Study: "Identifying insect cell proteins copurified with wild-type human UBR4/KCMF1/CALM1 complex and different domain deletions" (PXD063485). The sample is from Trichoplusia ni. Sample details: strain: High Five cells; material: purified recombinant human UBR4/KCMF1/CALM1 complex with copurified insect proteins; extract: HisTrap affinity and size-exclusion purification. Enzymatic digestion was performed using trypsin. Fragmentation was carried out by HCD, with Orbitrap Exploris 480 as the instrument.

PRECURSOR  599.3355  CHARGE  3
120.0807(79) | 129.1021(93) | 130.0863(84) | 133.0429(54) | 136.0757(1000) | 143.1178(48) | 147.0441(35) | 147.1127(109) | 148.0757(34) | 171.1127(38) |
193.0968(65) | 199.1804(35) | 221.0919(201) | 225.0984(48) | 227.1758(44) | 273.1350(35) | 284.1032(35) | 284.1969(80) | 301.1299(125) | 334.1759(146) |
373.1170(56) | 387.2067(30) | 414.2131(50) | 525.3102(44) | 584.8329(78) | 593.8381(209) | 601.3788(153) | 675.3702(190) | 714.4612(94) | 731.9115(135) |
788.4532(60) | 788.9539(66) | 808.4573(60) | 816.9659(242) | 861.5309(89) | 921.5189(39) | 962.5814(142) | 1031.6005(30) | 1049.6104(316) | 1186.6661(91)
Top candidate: YGLLYHSTFIGRAGLK 0.99
Calculated monoisotopic mass: 1794.9781 Da
Precursor mass error: +3.7 ppm
Explained intensity: 94%
Precursor neutral mass: 1794.985 Da
Order taken from the database: G11-L15
Identified fragments:
120.0807(79) (imm. F) | 129.1021(93) (y1-18) | 130.0863(84) (y1-17) | 133.0429(54) (none) | 136.0757(1000) (imm. Y) | 143.1178(48) (internal-GL-28) | 147.0441(35) (none) | 147.1127(109) (y1) | 148.0757(34) (none) | 171.1127(38) (internal-GL) |
193.0968(65) (a2) | 199.1804(35) (internal-LL-28) | 221.0919(201) (b2) | 225.0984(48) (internal-HS) | 227.1758(44) (internal-LL) | 273.1350(35) (internal-YH-28) | 284.1032(35) (none) | 284.1969(80) (internal-GLL) | 301.1299(125) (internal-YH) | 334.1759(146) (b3) |
373.1170(56) (none) | 387.2067(30) (none) | 414.2131(50) (internal-LYH) | 525.3102(44) (y10^2) | 584.8329(78) (y11-18^2) | 593.8381(209) (y11^2) | 601.3788(153) (y6) | 675.3702(190) (y12^2) | 714.4612(94) (y7) | 731.9115(135) (y13^2) |
788.4532(60) (y14^2) | 788.9539(66) (y14^2 13C) | 808.4573(60) (y15-17^2) | 816.9659(242) (y15^2) | 861.5309(89) (y8) | 921.5189(39) (none) | 962.5814(142) (y9) | 1031.6005(30) (y10-18) | 1049.6104(316) (y10) | 1186.6661(91) (y11)